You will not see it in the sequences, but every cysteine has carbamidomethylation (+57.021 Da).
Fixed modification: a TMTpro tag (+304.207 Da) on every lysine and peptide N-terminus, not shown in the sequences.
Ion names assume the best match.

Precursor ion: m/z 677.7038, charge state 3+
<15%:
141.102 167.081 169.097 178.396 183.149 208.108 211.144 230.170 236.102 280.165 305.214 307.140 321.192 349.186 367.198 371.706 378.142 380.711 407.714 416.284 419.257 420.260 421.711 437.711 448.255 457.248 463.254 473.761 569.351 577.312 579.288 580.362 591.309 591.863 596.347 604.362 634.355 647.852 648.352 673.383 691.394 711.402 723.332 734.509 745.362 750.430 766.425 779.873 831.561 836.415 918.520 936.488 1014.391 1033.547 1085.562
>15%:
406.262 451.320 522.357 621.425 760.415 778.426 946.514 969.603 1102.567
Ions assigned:
141.102 → internal PA-CO
169.097 → internal PA
183.149 → internal PL-CO
211.144 → internal PL
305.214 → intact tag
378.142 → internal S(ph)PL
406.262 → b1
416.284 → y5^2
451.320 → y1
522.357 → y2
604.362 → b3
621.425 → y3
673.383 → b4-H2O
691.394 → b4
734.509 → y4
750.430 → a5
760.415 → b5-H2O
778.426 → b5
831.561 → y5
918.520 → a7
946.514 → b7
1033.547 → b8
1102.567 → b9-H3PO4
Proposed peptides:
1. TPTSSPASS(ph)PLVAK (0.98)
Mods: phosphorylation on S9 | Theoretical neutral mass: 2030.0946 Da | Matched intensity: 59% | Backbone bonds with an ion: 11 of 13 | Observed mass: 2030.090 Da

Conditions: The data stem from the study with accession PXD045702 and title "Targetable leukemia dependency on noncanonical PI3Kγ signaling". The sample was obtained from Homo sapiens. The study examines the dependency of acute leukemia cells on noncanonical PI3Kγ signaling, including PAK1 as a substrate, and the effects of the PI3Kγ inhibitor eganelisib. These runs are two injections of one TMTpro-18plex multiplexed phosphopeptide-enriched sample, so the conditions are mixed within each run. Sample conditions: extract: phosphopeptide enrichment (Fe-NTA). Proteins were cut into peptides with trypsin. MS/MS on Orbitrap Fusion Lumos, fragmentation by HCD.